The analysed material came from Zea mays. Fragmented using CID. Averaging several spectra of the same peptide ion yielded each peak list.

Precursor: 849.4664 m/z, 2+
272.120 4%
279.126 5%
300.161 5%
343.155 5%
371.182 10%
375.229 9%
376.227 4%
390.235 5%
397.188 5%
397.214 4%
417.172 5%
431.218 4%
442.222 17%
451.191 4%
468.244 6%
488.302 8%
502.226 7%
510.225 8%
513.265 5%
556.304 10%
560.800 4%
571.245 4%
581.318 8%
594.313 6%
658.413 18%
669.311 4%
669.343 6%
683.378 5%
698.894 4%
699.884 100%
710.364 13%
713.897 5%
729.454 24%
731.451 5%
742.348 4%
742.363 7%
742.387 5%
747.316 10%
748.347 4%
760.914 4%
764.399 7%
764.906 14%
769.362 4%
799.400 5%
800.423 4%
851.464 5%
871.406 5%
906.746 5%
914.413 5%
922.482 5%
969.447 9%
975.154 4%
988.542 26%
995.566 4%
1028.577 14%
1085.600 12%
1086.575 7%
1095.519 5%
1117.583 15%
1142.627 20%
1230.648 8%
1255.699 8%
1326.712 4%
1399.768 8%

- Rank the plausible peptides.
  * VAEPALEC[Carbamidomethyl]VAGLLSLR - 99%

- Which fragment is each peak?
  b3 300.161, y3 375.229, y3 13C 376.227, b4 397.214, b5 468.244, y4 488.302, int LEC[Carbamidomethyl]V 502.226, int PALEC[Carbamidomethyl] 571.245, b6 581.318, y6 658.413, y13²⁺ 699.884, b7 710.364, y7 729.454, y14²⁺ 764.399, b9 969.447, y9 988.542, y10 1117.583, y11 1230.648

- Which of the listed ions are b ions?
  b3, b4, b5, b6, b7 and b9.

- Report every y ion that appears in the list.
  y3, y4, y6, y7, y9, y10, y11, y13 and y14.

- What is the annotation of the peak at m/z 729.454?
  At m/z 729.454: y7, corresponding to the last 7 residues (AGLLSLR), charge 1+.

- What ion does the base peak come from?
  The m/z 699.884 peak is y13²⁺, meaning the last 13 residues (PALECVAGLLSLR), charge 2+.